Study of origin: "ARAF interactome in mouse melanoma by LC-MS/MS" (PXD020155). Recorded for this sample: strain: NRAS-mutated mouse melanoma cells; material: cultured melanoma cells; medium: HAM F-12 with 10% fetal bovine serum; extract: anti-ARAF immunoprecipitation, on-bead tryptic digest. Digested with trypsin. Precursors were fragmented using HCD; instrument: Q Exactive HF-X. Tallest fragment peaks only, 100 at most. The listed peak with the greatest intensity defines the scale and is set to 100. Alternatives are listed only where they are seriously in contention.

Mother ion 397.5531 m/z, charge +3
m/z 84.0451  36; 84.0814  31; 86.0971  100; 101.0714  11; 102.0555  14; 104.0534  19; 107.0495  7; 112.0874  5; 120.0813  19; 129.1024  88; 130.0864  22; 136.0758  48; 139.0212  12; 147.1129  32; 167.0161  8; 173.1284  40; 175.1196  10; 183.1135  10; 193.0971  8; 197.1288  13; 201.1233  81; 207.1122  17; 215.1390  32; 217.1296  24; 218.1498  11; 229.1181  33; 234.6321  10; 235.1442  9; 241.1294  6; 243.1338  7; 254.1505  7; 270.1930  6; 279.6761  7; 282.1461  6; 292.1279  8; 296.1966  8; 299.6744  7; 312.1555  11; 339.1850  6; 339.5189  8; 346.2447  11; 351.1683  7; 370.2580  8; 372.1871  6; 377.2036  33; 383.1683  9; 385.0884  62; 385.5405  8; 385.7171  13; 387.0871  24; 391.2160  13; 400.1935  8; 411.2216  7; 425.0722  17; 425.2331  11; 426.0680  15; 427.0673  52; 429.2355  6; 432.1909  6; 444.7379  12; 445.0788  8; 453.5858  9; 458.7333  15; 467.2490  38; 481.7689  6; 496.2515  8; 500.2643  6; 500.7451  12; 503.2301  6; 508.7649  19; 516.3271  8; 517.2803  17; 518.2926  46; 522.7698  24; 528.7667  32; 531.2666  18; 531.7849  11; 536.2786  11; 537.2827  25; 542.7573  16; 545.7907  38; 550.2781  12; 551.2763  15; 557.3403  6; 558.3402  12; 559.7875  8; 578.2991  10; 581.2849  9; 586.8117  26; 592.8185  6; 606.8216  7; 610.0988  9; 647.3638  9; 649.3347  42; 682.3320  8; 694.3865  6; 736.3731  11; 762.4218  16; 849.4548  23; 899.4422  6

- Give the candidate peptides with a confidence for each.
  VELSLMGDKAK [secure, 99%]

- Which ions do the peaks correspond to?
  imm L/I (86.10) | y1-H2O (129.10) | a2 (201.12) | y5 (518.29) | y6 (649.33) | imm E-H2O (84.05) | b2 (229.12) | y1 (147.11) | imm K-NH3 (84.08) | y10-H2O 2+ (537.28) | b10 2+ (522.77) | y8 (849.45) | y1-NH3 (130.09) | imm M (104.05) | y7 (762.42) | imm E (102.06) | y3 (346.24) | y2 (218.15) | y8 2+ (425.23) | b4-H2O (411.22) | y9 2+ (481.77) | internal-MGDK (432.19) | internal-GDKA (372.19) | b4 (429.24)

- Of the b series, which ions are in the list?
  b2, b4 and b10.

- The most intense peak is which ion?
  The ion imm L/I gives the peak at m/z 86.0971; it corresponds to the immonium ion of leucine or isoleucine.